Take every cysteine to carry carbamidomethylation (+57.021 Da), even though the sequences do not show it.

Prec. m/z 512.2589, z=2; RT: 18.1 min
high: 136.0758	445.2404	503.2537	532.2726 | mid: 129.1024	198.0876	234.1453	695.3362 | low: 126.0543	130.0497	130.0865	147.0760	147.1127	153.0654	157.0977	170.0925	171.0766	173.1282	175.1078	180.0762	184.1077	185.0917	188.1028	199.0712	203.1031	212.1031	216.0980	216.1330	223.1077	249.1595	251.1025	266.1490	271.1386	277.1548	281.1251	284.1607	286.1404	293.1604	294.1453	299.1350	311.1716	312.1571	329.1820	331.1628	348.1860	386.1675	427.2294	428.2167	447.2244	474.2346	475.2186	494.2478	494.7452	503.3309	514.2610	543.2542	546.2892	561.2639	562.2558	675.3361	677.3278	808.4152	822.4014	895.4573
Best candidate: QSIYSPNSK
P(correct): 99%
PTMs: none; Elemental formula: C44H70N12O16; Calculated mass: 1022.5033 Da; Error: -0.0 ppm; Matched intensity: 83%; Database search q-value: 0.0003; Source protein: Nuclear pore complex protein DDB_G0274915 (DDB_G0274915, Q555D2); Location: 345-353; Order not shown by the fragments: none
Annotation: 147.11 (y1) | 234.15 (y2) | 348.19 (y3) | 445.24 (y4) | 532.27 (y5) | 695.34 (y6) | 808.42 (y7) | 895.46 (y8) | 216.10 (b2) | 329.18 (b3) | 129.10 (y1-H2O) | 130.09 (y1-NH3) | 216.13 (y2-H2O) | 331.16 (y3-NH3) | 427.23 (y4-H2O) | 428.22 (y4-NH3) | 514.26 (y5-H2O) | 677.33 (y6-H2O) | 198.09 (b2-H2O) | 199.07 (b2-NH3) | 311.17 (b3-H2O) | 312.16 (b3-NH3) | 474.23 (b4-H2O) | 475.22 (b4-NH3) | 561.26 (b5-H2O) | 562.26 (b5-NH3) | 188.10 (a2) | 503.25 (precursor-H2O++) | 157.10 (int. SP-CO) | 184.11 (int. PN-CO) | 185.09 (int. SP) | 212.10 (int. PN) | 223.11 (int. YS-CO) | 249.16 (int. IY-CO) | 251.10 (int. YS) | 277.15 (int. IY) | 281.13 (int. SPN-H2O) | 299.14 (int. SPN) | 386.17 (int. SPNS) | 136.08 (immonium Y)

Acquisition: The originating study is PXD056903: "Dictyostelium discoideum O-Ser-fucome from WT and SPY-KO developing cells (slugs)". Sample source (organism): Dictyostelium discoideum. Conditions of this sample: strain: AX3; genotype: wild type; treatment: immunoprecipitation with anti-O-Ser-fucose antibody; extract: anti-FOS immunoprecipitate. Digestion: trypsin. Acquisition details: instrument Q Exactive Plus, fragmentation HCD.